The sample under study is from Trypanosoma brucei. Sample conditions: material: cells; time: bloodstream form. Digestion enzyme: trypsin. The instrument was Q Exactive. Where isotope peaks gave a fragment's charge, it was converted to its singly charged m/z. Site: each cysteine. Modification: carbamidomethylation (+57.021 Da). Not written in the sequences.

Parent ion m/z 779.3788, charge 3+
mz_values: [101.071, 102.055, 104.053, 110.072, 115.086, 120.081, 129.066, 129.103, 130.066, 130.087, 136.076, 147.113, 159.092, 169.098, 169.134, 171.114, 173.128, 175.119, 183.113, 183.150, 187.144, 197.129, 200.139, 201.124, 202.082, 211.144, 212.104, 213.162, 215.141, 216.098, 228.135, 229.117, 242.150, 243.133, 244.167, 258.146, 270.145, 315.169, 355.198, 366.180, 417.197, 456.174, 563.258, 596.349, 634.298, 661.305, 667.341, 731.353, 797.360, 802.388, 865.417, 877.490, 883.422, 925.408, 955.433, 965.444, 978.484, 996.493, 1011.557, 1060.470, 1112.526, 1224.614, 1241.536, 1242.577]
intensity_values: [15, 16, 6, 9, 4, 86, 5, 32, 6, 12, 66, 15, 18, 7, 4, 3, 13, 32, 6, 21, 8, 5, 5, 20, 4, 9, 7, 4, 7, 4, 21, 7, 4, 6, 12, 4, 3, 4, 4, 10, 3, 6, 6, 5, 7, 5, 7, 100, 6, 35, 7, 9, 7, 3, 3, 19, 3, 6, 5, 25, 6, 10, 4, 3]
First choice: LSGGLPGADDIVEFYAPAAEMGR - 99%
PTMs: none | Monoisotopic mass: 2335.1154 Da | Precursor error: -0.4 ppm | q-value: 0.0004 | From protein: Fibronectin type-III domain-containing protein (Tb09.160.0650, Q38FX4) | Organism: Trypanosoma brucei | Observed mass: 2335.115 Da
Ion assignments:
- 101.071: int(GA-CO)
- 102.055: imm. E
- 104.053: imm. M
- 120.081: imm. F
- 129.066: int(GA)
- 136.076: imm. Y
- 169.098: int(AP)
- 171.114: int(GL)
- 173.128: a2
- 175.119: y1
- 183.113: b2-H2O
- 183.150: int(LP-CO)
- 201.124: b2
- 202.082: int(SGG)
- 211.144: int(LP)
- 213.162: int(IV)
- 228.135: int(GGL)
- 229.117: int(DI)
- 258.146: b3
- 315.169: b4
- 366.180: y7 2+
- 456.174: int(PGADD)
- 563.258: y5
- 634.298: y6
- 731.353: y7
- 802.388: y8
- 865.417: b10-H2O
- 883.422: b10
- 965.444: y9
- 978.484: b11-H2O
- 996.493: b11
- 1112.526: y10
- 1224.614: b13